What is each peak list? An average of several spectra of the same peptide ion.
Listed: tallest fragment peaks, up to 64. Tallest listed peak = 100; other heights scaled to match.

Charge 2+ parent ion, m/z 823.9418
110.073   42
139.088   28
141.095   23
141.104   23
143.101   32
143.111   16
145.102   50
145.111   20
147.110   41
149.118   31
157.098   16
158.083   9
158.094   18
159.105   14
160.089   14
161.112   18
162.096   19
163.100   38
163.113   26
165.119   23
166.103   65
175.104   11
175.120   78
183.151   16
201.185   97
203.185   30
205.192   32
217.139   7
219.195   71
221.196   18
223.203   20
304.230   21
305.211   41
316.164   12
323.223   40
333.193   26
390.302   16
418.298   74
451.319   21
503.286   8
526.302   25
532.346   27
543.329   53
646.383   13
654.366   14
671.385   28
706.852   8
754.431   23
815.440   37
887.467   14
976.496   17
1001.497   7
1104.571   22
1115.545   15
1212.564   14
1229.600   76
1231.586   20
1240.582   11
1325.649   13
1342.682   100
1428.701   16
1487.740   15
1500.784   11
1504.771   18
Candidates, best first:
1) [iTRAQ8plex]-LNNNSEQPIGTR [99%]
PTMs: an iTRAQ 8-plex tag on the N-terminus
Elemental formula: C61[13C]7H115N22[15N]O24
Calculated monoisotopic mass: 1645.8691 Da
Bond coverage: 8 of 11
Protein: Large ribosomal subunit protein uL14 (rplN, P0ADY3)
Residues whose order the peaks leave open: S5-E6, P8-I9, G10-T11
What each peak is:
110.073   42 "?"
139.088   28 "?"
141.095   23 "?"
141.104   23 "?"
143.101   32 "?"
143.111   16 "?"
145.102   50 "?"
145.111   20 "?"
147.110   41 "?"
149.118   31 "?"
157.098   16 "?"
158.083   9 "?"
158.094   18 "y1-NH3"
159.105   14 "?"
160.089   14 "?"
161.112   18 "?"
162.096   19 "?"
163.100   38 "?"
163.113   26 "?"
165.119   23 "?"
166.103   65 "?"
175.104   11 "?"
175.120   78 "y1"
183.151   16 "?"
201.185   97 "?"
203.185   30 "?"
205.192   32 "?"
217.139   7 "?"
219.195   71 "?"
221.196   18 "?"
223.203   20 "?"
304.230   21 "?"
305.211   41 "intact tag"
316.164   12 "y3-NH3"
323.223   40 "?"
333.193   26 "y3"
390.302   16 "a1"
418.298   74 "b1"
451.319   21 "?"
503.286   8 "?"
526.302   25 "y5-NH3"
532.346   27 "b2"
543.329   53 "y5"
646.383   13 "b3"
654.366   14 "y6-NH3"
671.385   28 "y6"
706.852   8 "?"
754.431   23 "?"
815.440   37 "p-NH3++"
887.467   14 "y8"
976.496   17 "b6"
1001.497   7 "y9"
1104.571   22 "b7"
1115.545   15 "y10"
1212.564   14 "y11-NH3"
1229.600   76 "y11"
1231.586   20 "?"
1240.582   11 "?"
1325.649   13 "?"
1342.682   100 "?"
1428.701   16 "?"
1487.740   15 "?"
1500.784   11 "?"
1504.771   18 "?"

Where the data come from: The sample was sourced from Escherichia coli. Precursor fragmentation: HCD.